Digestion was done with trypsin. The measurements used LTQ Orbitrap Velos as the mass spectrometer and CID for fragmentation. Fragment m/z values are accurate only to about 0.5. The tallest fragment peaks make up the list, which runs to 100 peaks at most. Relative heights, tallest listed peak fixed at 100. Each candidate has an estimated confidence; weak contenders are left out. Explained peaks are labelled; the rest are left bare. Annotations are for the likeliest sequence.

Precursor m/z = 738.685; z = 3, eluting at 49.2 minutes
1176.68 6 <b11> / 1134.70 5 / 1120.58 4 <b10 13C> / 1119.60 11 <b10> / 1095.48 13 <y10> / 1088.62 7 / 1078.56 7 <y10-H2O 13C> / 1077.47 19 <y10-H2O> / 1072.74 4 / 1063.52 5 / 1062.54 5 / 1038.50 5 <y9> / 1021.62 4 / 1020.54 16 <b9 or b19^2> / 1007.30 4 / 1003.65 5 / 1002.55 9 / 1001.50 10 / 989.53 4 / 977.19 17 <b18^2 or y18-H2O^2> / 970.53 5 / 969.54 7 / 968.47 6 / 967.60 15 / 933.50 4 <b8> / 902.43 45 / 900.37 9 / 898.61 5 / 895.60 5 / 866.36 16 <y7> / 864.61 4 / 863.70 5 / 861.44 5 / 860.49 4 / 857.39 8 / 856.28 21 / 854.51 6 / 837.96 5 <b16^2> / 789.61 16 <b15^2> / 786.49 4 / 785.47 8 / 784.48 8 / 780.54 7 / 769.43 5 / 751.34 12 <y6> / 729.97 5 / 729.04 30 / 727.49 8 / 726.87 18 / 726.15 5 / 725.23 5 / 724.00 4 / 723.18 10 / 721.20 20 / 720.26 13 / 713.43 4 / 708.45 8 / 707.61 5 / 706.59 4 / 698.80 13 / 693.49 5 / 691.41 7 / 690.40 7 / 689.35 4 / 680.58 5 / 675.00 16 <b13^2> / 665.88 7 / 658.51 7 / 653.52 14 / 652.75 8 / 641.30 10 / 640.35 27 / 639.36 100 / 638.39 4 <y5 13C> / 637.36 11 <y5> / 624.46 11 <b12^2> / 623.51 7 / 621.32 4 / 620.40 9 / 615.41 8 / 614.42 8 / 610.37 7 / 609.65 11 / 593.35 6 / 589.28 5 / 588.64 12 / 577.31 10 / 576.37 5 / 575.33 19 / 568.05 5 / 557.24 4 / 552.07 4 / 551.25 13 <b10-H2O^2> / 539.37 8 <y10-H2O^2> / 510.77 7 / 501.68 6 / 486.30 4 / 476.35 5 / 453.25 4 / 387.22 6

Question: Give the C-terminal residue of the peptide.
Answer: Arginine [R].

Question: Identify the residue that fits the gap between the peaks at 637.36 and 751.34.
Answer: Measured gap 113.98 versus residue mass 114.04: a match to asparagine (N).

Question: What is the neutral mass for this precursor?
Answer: M = (m/z − 1.00728) × 3 = 2213.033 Da.

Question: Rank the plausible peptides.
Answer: RSFNIDSLSVGATDNPDYSR (99%)